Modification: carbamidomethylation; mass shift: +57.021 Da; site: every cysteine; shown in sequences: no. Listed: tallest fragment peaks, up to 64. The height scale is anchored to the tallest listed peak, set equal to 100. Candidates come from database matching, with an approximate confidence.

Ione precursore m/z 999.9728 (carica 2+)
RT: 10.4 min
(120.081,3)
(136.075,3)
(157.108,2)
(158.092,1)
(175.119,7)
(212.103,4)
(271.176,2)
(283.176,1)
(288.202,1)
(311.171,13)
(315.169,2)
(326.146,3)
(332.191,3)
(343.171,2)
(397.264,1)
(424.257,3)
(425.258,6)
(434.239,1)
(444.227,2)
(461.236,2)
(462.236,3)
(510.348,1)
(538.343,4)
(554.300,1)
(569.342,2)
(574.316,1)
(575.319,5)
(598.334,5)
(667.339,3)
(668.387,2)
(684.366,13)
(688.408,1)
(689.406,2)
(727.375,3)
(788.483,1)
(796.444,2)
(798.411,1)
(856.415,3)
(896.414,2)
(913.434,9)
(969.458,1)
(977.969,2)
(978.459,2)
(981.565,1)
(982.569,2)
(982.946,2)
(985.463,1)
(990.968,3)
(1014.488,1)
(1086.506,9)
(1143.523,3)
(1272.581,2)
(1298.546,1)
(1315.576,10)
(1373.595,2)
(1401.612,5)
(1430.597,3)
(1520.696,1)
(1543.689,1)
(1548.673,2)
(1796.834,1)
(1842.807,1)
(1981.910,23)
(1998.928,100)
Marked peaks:
1998.928	precursor+
684.366	b6+
1315.576	y10+
913.434	b8+
1086.506	y8+
175.119	y1+
1401.612	b12+
598.334	y4+
667.339	b6-NH3+
727.375	y5+
1143.523	b10+
856.415	y6+
990.968	precursor-H2O++
120.081	immonium F
1430.597	y11+
136.075	immonium Y
326.146	b3-NH3+
343.171	b3+
896.414	b8-NH3+
271.176	y2-NH3+
1548.673	b13+
157.108	y1-H2O+
569.342	b5+
1543.689	y12+
434.239	y3-NH3+
158.092	y1-NH3+
1298.546	y10-NH3+
288.202	y2+
1014.488	b9+
985.463	y7+
798.411	b7+
Best match: RGEIIDNDTEEEFYLR (prob. 0.99)
Formula: C86H131N23O32; Precursor error: -1.0 ppm; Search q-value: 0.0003; Order not shown by the fragments: R1-E3

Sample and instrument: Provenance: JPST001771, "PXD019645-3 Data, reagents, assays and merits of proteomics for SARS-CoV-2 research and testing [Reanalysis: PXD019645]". Sample conditions: material: cells. Peptides were generated by digestion with trypsin. Note that the instrument was Orbitrap Fusion Lumos.